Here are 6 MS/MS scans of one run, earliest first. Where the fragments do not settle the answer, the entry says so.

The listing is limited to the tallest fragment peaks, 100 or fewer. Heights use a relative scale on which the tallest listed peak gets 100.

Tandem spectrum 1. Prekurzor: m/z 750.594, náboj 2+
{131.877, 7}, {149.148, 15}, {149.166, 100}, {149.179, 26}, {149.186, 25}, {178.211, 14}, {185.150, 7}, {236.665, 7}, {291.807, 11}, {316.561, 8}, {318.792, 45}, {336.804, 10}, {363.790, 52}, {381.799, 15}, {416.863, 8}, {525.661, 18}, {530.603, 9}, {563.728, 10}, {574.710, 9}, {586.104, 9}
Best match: no peptide assigned
Precursor neutral mass: 1499.173 Da

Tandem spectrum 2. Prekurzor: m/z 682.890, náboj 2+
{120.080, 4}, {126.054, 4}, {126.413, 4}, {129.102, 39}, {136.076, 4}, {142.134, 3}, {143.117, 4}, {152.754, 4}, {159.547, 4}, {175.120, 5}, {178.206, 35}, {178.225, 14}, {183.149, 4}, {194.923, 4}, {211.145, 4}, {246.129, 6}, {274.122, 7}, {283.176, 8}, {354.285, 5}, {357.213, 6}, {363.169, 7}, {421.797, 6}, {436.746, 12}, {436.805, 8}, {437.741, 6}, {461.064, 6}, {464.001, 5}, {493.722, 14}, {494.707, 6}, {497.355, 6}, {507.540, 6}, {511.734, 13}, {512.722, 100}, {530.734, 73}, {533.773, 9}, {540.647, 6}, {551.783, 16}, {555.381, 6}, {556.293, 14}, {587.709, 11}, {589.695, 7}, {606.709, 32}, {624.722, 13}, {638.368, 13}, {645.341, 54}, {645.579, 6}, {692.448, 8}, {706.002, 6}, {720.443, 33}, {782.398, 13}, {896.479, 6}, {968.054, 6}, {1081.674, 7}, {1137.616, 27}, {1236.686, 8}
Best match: KVEILHPGKC[+57.0215]LA
Certainty: confident
Bonds covered: 7 of 11
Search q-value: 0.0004
Precursor neutral mass: 1363.765 Da
Peak labels: 363.169 is y3, 645.341 is y6, 782.398 is y7, 1137.616 is y10, 1236.686 is y11, 357.213 is b3, 720.443 is b6, 638.368 is b11(2+), 211.145 is b2-NH3, 692.448 is a6, 283.176 is PGK internal, 556.293 is PGKC[+57.0215]L internal

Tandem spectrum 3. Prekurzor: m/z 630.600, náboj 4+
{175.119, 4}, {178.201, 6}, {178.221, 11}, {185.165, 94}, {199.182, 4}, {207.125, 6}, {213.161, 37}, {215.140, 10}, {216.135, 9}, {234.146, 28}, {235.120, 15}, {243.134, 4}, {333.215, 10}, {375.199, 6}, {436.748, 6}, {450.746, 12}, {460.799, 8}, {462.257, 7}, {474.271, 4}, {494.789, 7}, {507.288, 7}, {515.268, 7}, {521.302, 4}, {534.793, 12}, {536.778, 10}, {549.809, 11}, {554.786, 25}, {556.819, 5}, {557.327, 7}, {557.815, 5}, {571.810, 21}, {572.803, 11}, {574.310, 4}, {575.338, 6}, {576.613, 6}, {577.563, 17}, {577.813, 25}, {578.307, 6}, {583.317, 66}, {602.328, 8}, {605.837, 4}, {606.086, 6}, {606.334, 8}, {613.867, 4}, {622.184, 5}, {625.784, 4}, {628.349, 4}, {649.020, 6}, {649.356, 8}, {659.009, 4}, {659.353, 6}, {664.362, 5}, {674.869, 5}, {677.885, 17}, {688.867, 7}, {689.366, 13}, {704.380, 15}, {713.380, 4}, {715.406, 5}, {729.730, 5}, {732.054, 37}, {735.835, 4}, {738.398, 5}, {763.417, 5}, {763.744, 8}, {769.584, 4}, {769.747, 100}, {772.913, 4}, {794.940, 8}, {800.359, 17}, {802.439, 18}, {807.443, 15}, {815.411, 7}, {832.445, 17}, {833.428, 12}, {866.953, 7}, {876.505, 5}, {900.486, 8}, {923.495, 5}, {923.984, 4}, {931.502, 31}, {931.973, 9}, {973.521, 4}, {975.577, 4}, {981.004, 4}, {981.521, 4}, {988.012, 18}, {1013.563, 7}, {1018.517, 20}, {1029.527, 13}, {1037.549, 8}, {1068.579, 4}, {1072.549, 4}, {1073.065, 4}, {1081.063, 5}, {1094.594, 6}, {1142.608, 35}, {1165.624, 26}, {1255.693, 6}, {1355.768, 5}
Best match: VILGAHREVHLEPHVQEIEVSK
Certainty: confident
Bonds covered: 16 of 21
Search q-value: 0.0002
Precursor neutral mass: 2518.371 Da
Peak labels: 234.146 is y2, 333.215 is y3, 462.257 is y4, 575.338 is y5, 704.380 is y6, 832.445 is y7, 1068.579 is y9, 534.793 is y9(2+), 1165.624 is y10, 583.317 is y10(2+), 772.913 is y13(2+), 689.366 is y17(3+), 732.054 is y19(3+), 769.747 is y20(3+), 577.563 is y20(4+), 807.443 is y21(3+), 605.837 is y21(4+), 213.161 is b2, 876.505 is b8, 975.577 is b9, 556.819 is b10(2+), 677.885 is b12(2+), 794.940 is b14(2+), 649.020 is b17(3+), 729.730 is b19(3+), 216.135 is y2-H2O, 557.327 is y5-H2O, 815.411 is y7-NH3, 574.310 is y10-H2O(2+), 185.165 is a2, 207.125 is PH-CO internal, 215.140 is LE-CO internal, 235.120 is PH internal, 243.134 is LE internal, 577.813 is y20(4+) iso1, 606.086 is y21(4+) iso1, 606.334 is y21(4+) iso2, 649.356 is b17(3+) iso1

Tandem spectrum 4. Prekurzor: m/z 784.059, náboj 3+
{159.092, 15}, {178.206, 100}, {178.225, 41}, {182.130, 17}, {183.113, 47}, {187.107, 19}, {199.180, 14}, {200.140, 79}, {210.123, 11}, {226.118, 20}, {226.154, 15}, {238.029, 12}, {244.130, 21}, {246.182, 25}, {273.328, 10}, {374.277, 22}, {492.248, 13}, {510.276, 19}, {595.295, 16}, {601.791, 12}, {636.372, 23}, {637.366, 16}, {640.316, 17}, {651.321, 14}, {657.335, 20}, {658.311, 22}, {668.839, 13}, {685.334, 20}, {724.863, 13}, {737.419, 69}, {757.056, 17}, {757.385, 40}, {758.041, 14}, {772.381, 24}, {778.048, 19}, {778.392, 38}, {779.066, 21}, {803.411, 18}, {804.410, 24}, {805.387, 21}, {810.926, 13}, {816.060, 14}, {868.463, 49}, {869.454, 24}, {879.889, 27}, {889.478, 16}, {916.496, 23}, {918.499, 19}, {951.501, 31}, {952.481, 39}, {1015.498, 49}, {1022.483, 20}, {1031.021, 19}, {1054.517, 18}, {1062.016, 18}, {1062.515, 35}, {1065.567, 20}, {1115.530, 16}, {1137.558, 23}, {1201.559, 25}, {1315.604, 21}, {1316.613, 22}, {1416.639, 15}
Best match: QVGNKFFLTNGEM[+15.9949]MTFDKVK
Certainty: fairly confident
Not ruled out: QVGNKFFLTNGEMM[+15.9949]TFDKVK - doubtful
The site of the modification is ambiguous.
Bonds covered: 10 of 19
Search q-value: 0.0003
Precursor neutral mass: 2349.155 Da
Peak labels for the leading candidate: 246.182 is y2, 374.277 is y3, 636.372 is y5, 737.419 is y6, 868.463 is y7, 1015.498 is y8, 1201.559 is y10, 1315.604 is y11, 658.311 is y11(2+), 1416.639 is y12, 1062.016 is y18(2+), 951.501 is y8-CH4SO, 1137.558 is y10-CH4SO, 210.123 is b2-H2O, 657.335 is b6-NH3, 804.410 is b7-NH3, 200.140 is a2, 778.048 is p-H2O(3+), 492.248 is TFDK internal, 1062.515 is y18(2+) iso1, 1316.613 is y11 iso1

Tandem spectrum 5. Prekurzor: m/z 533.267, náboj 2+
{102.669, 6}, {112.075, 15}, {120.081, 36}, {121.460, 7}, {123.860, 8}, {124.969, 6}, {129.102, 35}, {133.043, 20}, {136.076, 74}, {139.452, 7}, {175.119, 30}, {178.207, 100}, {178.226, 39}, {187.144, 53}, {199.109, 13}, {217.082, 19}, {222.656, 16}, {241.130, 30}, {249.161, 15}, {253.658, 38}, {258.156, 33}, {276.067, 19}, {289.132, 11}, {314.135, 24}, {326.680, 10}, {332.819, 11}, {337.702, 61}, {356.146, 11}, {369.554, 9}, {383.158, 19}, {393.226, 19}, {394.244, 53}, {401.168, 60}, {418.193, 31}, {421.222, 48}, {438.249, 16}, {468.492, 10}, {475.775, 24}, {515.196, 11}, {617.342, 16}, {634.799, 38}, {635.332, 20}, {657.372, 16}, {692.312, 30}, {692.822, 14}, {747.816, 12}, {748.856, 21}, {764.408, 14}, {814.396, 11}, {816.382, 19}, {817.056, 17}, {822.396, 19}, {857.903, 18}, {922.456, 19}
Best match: no peptide assigned
Precursor neutral mass: 1064.519 Da

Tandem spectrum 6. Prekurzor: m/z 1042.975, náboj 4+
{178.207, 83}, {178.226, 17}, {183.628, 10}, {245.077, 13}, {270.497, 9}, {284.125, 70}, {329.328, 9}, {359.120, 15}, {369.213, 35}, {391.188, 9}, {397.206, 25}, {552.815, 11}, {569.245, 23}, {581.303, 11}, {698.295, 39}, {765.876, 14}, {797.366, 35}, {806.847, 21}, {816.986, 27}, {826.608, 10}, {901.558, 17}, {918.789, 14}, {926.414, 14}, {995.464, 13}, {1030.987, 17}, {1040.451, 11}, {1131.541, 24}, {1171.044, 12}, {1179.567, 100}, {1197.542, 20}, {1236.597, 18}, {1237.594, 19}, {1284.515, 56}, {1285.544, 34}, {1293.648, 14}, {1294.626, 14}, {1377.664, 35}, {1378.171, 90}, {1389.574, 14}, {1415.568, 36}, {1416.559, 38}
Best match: SHC[+57.0215]LAEVENDEMPADLPSLAADYVESKDVC[+57.0215]KNYAEAK
Certainty: fairly confident
Bonds covered: 13 of 36
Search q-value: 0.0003
Precursor neutral mass: 4167.871 Da
Peak labels: 581.303 is y5, 1197.542 is y10, 995.464 is y17(2+), 1030.987 is y18(2+), 1179.567 is y21(2+), 1293.648 is y23(2+), 1377.664 is y25(2+), 918.789 is y25(3+), 569.245 is b5, 698.295 is b6, 797.366 is b7, 926.414 is b8, 1040.451 is b9, 1284.515 is b11, 1415.568 is b12, 1171.044 is y21-NH3(2+), 245.077 is DE internal, 284.125 is PAD internal, 359.120 is END internal, 369.213 is PSLA internal, 1378.171 is y25(2+) iso1, 1416.559 is b12 iso1

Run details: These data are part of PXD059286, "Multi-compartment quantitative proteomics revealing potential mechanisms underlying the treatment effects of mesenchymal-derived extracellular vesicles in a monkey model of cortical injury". The biological material was derived from Macaca mulatta. Conditions of this sample: material: depleted plasma; health: cortical injury of primary motor cortex; time: 14 days after injury (before second infusion). The proteins were cleaved with trypsin. Spectra from Orbitrap Fusion Lumos, fragmentation method HCD.